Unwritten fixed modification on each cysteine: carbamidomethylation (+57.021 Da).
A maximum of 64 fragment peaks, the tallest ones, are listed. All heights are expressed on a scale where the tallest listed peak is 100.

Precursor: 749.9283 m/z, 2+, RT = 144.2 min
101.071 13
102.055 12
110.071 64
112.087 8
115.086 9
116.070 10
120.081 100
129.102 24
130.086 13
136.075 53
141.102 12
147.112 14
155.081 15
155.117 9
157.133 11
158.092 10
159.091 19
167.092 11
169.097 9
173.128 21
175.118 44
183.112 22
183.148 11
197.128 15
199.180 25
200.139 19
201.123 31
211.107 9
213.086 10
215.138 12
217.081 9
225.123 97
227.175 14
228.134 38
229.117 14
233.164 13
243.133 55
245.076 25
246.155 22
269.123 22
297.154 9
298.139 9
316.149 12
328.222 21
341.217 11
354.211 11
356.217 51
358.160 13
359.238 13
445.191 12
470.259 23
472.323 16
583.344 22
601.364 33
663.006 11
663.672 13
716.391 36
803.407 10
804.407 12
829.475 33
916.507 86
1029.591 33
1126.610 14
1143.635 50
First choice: [+42.0106]-SLINLSLDEIIAR
Match confidence: confident
PTMs: acetylation on the N-terminus
Molecular formula: C66H115N17O22
Backbone bonds with an ion: 11 of 12
Source protein: Bm5116 (Bm1_29220, A0A0K0JHL4)
Residues: 2-14
Precursor neutral mass: 1497.842 Da
Order not shown by the fragments: S1-L2
Identified fragments: 175.118 y(1) +R, 246.155 y(2) +A, 359.238 y(3) +I, 472.323 y(4) +I, 601.364 y(5) +E, 716.391 y(6) +D, 829.475 y(7) +L, 916.507 y(8) +S, 1029.591 y(9) +L, 1143.635 y(10) +N, 243.133 b(2) +[+42.0106]-SL, 356.217 b(3) +I, 470.259 b(4) +N, 583.344 b(5) +L, 158.092 y(1)-NH3, 1126.610 y(10)-NH3, 225.123 b(2)-H2O, 102.055 a(1), 215.138 a(2), 328.222 a(3), 173.128 int(LS-CO), 183.112 int(LS-H2O), 199.180 int(LI-CO), 200.139 int(IN-CO), 201.123 int(LS), 217.081 int(DE-CO), 227.175 int(LI), 228.134 int(IN), 229.117 int(LD), 245.076 int(DE), 298.139 int(SLD-H2O), 316.149 int(SLD), 341.217 int(LIN), 358.160 int(LDE), 445.191 int(SLDE), 112.087 R-NH3 immonium

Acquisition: The sample is from Brugia malayi. Proteolysis: trypsin. Acquisition: HCD on Q Exactive.